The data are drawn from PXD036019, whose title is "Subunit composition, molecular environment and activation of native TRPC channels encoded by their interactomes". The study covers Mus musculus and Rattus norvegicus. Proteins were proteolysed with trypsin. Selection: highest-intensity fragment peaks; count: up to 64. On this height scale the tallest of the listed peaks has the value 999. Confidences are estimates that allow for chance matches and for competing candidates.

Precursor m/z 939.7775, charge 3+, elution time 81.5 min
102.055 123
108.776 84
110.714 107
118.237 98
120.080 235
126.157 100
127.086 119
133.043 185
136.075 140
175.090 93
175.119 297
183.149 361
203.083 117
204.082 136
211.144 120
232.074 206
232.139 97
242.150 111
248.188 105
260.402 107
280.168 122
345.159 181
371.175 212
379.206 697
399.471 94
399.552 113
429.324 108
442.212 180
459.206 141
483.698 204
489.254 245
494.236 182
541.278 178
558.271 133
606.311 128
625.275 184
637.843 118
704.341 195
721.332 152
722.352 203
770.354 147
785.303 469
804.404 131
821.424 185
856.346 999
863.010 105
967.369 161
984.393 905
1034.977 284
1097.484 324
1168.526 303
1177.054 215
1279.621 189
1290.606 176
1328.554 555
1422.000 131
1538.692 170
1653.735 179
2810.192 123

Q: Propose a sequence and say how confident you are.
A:
1) AMGSIVYVTEIDPIC(+57.02)ALQAC(+57.02)MDGFR: firm

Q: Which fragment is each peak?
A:
102.055: imm E
120.080: imm F
133.043: imm C(cam)
136.075: imm Y
175.090: a2
175.119: y1
183.149: PI-CO internal
203.083: b2
204.082: C(+57.02)A-CO internal
211.144: PI internal
232.074: C(+57.02)A internal
242.150: LQ internal
345.159: IC(+57.02)A internal
371.175: PIC(+57.02) internal
379.206: y3
442.212: b5-H2O
459.206: TEID internal
483.698: y8-H2O++
494.236: y4
541.278: b6-H2O
625.275: y5
704.341: b7-H2O
721.332: y12++
722.352: b7
785.303: y6
821.424: b8
856.346: y7
967.369: y8-NH3
984.393: y8
1097.484: y9
1168.526: y10
1279.621: b12
1328.554: y11
1538.692: y13
1653.735: y14

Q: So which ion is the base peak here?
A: m/z 856.346, ion y7, the last 7 residues (ACMDGFR), charge 1+.

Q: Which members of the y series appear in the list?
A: y1, y3, y4, y5, y6, y7, y8, y9, y10, y11, y12, y13 and y14.

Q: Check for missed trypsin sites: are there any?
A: Missed cleavages: none.

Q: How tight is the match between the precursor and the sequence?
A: The theoretical m/z is 939.7741, which gives an error of +3.6 ppm.